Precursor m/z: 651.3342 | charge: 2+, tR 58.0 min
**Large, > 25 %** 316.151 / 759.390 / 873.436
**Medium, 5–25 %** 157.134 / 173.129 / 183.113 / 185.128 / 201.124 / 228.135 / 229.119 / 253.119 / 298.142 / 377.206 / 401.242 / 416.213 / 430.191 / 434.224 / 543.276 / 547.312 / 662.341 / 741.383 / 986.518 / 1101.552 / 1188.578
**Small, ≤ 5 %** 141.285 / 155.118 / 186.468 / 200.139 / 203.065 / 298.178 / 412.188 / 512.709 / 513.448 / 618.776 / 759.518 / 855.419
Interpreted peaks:
377.206 y(3) +TEK
434.224 y(4) +G
547.312 y(5) +I
662.341 y(6) +D
759.390 y(7) +P
873.436 y(8) +N
986.518 y(9) +L
1101.552 y(10) +D
1188.578 y(11) +S
201.124 b(2) +LS
316.151 b(3) +D
543.276 b(5) +LN
416.213 y(4)-H2O
741.383 y(7)-H2O
855.419 y(8)-H2O
183.113 b(2)-H2O
298.142 b(3)-H2O
173.129 a(2)
200.139 internal LN-CO
203.065 internal SD
228.135 internal LN
229.119 internal DL
430.191 internal SDLN
Best candidate: LSDLNPDIGTEK
Posterior probability: 99%
Mods: none; Calculated monoisotopic mass: 1300.6511 Da; Backbone bonds with an ion: 9 of 11; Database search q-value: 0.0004; Organism: Hypsibius exemplaris

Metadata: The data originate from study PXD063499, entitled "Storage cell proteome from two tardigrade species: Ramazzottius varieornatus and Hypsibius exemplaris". Species listed for the study: Ramazzottius varieornatus and Hypsibius exemplaris. Recorded for this sample: material: storage cells; treatment: starved 48 h. The protein sample was treated with trypsin for digestion. Measured on Orbitrap Exploris 480 (HCD).